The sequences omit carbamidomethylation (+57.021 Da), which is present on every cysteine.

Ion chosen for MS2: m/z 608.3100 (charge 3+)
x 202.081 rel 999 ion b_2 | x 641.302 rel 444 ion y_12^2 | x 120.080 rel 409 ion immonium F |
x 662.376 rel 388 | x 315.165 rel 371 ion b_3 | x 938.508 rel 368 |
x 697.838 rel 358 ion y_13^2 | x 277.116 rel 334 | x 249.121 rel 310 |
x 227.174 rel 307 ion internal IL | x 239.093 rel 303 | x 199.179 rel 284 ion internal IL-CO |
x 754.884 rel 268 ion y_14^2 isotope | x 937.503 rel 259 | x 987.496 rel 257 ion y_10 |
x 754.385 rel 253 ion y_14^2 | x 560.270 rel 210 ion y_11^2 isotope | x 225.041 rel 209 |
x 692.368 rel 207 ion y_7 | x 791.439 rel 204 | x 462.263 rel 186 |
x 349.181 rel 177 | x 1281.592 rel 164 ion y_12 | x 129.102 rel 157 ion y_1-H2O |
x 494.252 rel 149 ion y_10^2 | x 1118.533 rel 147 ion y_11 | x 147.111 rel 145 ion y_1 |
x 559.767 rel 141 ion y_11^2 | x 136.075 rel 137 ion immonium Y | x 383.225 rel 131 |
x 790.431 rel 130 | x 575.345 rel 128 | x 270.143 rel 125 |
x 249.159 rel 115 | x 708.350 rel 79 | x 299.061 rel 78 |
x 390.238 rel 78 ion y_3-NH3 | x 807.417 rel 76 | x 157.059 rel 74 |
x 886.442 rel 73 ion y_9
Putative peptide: SNILIYMTGHGGNGFLK selected as M+1 (90%)
Formula: C82H128N22O23S
Monoisotopic mass: 1820.9243 Da
Cleavages seen: 9 of 16
Protein match: GPI-anchor transamidase (PIGK, Q92643)
Residues: 155-171
Taxon: Homo sapiens

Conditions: Sample: Homo sapiens. Proteins were subjected to digestion with trypsin. Acquired with HCD fragmentation.